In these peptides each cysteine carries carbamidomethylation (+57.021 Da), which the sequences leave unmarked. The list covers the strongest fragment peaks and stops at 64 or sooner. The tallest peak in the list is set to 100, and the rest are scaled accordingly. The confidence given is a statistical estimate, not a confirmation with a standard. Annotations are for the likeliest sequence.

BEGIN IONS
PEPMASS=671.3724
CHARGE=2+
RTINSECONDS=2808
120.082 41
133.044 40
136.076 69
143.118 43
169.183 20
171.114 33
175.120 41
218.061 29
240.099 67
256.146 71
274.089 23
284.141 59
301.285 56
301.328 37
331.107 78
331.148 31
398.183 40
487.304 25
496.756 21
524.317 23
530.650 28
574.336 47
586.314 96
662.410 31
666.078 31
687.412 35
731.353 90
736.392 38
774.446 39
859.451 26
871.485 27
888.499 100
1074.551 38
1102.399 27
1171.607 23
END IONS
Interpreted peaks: a2 = 143.118 | b2 = 171.114 | y1 = 175.120 | internal PWN = 398.183 | y4 = 487.304 | y5 = 574.336 | y10²⁺ = 586.314 | y6 = 687.412 | y7 = 774.446 | y8 = 888.499 | y9 = 1074.551 | y10 = 1171.607
Proposed sequence: VAPWNSLSLAQR (almost certain, 99%)
Modifications: none
Molecular formula: C60H96N18O17
Monoisotopic mass: 1340.7201 Da
Error: +7.6 ppm
Share of listed intensity explained: 37%
Cleavages seen: 8 of 11
Organism: Homo sapiens
Measured neutral mass: 1340.730 Da
Cleavage: one end was not made by the enzyme

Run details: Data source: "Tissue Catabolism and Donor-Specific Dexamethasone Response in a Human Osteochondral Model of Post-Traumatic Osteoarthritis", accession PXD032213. The sample comes from Homo sapiens. Digestion: trypsin. Instrument: Q Exactive HF-X; fragmentation: HCD.